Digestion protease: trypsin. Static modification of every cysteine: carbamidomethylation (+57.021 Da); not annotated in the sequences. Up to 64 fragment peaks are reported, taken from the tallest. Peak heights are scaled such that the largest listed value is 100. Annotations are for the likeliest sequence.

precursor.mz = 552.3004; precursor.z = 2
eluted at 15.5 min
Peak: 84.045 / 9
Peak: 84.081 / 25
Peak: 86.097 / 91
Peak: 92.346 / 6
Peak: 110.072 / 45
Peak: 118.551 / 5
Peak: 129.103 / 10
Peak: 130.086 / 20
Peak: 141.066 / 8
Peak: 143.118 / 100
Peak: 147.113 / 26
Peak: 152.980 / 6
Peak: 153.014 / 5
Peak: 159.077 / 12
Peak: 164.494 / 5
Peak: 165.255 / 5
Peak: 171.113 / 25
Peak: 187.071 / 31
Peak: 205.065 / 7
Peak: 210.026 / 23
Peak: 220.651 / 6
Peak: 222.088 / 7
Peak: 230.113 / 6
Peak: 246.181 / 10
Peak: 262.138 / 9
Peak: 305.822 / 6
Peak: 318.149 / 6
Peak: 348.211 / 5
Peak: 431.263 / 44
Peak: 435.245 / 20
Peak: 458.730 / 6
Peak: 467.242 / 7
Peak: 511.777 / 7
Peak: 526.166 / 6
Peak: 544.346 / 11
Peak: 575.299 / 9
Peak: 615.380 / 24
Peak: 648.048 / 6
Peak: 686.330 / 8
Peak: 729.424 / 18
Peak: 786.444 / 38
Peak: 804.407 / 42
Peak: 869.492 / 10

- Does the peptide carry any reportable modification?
  Yes. The peptide carries the following: oxidation on M3.

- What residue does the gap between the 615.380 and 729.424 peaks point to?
  Taking the difference yields 114.044, in agreement with asparagine (N), residue mass 114.043.

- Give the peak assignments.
  * 84.045 = imm. Q-17
* 84.081 = imm. K-17
* 86.097 = imm. L/I
* 129.103 = y1-18
* 130.086 = y1-17
* 143.118 = a2
* 147.113 = y1
* 171.113 = b2
* 205.065 = int M[+15.9949]G
* 246.181 = y2
* 318.149 = b3
* 431.263 = y4
* 435.245 = y9-64^2+
* 458.730 = y9-17^2+
* 467.242 = y9^2+
* 544.346 = y5
* 615.380 = y6
* 729.424 = y7
* 786.444 = y8

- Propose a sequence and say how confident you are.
  GIM[+15.9949]GNAIGQVK (confident, 99%)